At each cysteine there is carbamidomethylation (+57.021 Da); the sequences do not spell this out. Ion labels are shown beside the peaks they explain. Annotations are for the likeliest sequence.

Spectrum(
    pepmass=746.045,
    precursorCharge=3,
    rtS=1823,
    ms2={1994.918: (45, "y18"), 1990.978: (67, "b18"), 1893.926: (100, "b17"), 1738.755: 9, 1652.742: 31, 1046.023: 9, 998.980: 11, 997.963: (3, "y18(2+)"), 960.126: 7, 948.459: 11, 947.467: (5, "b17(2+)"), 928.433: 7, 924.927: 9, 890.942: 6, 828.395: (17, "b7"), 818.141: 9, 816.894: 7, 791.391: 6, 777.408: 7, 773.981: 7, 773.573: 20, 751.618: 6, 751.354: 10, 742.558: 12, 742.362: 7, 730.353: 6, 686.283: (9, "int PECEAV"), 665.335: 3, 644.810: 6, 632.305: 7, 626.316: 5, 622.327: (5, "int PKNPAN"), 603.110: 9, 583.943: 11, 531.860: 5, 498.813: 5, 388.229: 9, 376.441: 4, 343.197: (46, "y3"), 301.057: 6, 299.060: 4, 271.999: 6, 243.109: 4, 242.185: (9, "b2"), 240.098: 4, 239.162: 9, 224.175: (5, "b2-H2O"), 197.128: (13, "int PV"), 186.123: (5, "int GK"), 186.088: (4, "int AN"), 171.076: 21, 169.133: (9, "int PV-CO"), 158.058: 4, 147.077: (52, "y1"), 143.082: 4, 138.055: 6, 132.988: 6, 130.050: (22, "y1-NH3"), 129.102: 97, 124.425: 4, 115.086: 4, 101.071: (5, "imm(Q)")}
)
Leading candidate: KLPECEAVCGKPKNPANPVQ
Certainty: 0.90
Modifications: only the fixed ones; Elemental formula: C95H158N28O30S2; Calculated monoisotopic mass: 2235.1140 Da; Share of listed intensity explained: 49%; Cleavages seen: 5 of 19; Precursor neutral mass: 2235.113 Da; Order not fixed by the main ion series: K1-L2, P3-A7, V8-N17

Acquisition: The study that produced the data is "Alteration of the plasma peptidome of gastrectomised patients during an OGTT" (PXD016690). The specimen is from Homo sapiens. Sample conditions: material: blood plasma; extract: acetonitrile precipitation and HLB solid-phase extraction (peptides). The peptides were analyzed without enzymatic digestion. Note that the instrument was Q Exactive.